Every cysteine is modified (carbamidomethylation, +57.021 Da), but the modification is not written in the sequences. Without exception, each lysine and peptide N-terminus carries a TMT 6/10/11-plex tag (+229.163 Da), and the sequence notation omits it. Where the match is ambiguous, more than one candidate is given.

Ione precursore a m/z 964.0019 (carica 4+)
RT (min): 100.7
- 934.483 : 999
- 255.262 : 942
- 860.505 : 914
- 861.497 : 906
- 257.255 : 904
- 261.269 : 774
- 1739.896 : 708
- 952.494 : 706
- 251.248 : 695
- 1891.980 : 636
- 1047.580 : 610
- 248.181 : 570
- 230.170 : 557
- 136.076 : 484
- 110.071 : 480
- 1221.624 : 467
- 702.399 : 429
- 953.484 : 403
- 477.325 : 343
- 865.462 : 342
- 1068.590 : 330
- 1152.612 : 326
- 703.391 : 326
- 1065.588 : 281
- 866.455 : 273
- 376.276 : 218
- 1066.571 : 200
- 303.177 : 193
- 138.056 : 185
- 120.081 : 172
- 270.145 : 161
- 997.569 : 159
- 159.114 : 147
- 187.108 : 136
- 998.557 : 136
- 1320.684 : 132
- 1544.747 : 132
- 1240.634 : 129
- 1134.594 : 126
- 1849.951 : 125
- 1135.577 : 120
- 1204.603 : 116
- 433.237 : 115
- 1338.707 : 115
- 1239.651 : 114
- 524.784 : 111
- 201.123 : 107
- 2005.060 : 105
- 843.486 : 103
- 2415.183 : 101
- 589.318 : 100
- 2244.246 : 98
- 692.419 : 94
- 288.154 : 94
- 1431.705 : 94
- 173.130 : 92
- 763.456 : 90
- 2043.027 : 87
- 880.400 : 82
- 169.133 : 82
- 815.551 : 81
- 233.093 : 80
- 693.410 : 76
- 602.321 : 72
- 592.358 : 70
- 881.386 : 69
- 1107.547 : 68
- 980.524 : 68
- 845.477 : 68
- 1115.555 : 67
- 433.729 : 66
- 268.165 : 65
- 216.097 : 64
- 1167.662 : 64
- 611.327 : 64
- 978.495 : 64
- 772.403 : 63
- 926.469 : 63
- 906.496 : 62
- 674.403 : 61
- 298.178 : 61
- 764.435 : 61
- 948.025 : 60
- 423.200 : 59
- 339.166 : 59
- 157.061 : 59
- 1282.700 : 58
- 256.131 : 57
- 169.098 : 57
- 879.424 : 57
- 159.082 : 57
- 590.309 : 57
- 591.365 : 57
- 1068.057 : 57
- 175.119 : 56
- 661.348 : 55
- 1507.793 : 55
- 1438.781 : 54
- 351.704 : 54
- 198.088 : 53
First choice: QSSGLYSLSSVVSVTSSSQPVTCNVAHPATNTK at M+1 - 80%; QSSGLYSLSSVVSVTSSSQPVTCN[+0.9840]VAHPATNTK - 10%
The extra dalton could be deamidation or an isotope peak.
Observed mass: 3851.978 Da (M+1 peak)
Ion assignments for the leading candidate: Imm-H (110.071), Imm-Y (136.076), int SV-28 (159.114), int PA (169.098), int SL-28 (173.130), int SV (187.108), int SQ-18 (198.088), int SL (201.123), int SQ (216.097), cleaved tag (230.170), int PAT (270.145), int SLS (288.154), int PVT (298.178), y1 (376.276), y2 (477.325), b4 (589.318), y3 (591.365), y4-18 (674.403), y4 (692.419), b5 (702.399), y5 (763.456), y6-17 (843.486), y6 (860.505), b6 (865.462), b7-18 (934.483), b7 (952.494), y7-17 (980.524), y7 (997.569), b8-18 (1047.580), b8 (1065.588), y8 (1068.590), b9-18 (1134.594), b9-17 (1135.577), b9 (1152.612), y9 (1167.662), b10-18 (1221.624), b10 (1239.651), b11-18 (1320.684), b11 (1338.707), b13-17 (1507.793), y15-17 (1849.951), y21 (2415.183)

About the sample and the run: The material is from Mus musculus. Protein digestion was performed with trypsin. Data acquired on Orbitrap Exploris 480.